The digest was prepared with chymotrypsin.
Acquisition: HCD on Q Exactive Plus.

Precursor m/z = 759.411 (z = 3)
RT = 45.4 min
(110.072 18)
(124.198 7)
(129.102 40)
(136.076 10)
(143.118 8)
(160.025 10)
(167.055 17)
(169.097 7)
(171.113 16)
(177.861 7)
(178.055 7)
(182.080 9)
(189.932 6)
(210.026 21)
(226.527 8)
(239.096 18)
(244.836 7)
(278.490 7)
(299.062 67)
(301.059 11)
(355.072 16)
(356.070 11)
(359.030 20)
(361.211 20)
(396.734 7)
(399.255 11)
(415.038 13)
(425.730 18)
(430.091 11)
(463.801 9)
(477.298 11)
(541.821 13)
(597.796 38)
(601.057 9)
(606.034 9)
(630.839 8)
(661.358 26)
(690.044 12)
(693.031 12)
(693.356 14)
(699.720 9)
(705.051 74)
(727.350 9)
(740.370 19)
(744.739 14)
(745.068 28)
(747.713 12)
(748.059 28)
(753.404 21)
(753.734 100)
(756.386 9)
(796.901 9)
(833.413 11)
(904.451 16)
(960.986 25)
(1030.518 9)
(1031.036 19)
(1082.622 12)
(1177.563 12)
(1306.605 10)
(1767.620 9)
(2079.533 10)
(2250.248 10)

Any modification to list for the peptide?
No.

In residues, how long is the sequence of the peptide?
The peptide is 19 residues long.

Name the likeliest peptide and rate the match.
AKRLSQIGVENTEENRRLY (99%)

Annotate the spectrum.
136.076 -> immonium Y, 182.080 -> y1, 361.211 -> y5^2, 399.255 -> b7^2, 425.730 -> y6^2, 477.298 -> b9^2, 541.821 -> b10^2, 597.796 -> y9^2, 693.031 -> y17^3, 740.370 -> y12^2, 753.404 -> prec-H2O^3, 753.734 -> prec-NH3^3, 796.901 -> y13^2, 833.413 -> y6-NH3, 904.451 -> y15^2, 960.986 -> y16^2, 1030.518 -> y17-NH3^2, 1082.622 -> b10, 1177.563 -> y9-NH3, 1306.605 -> y10-NH3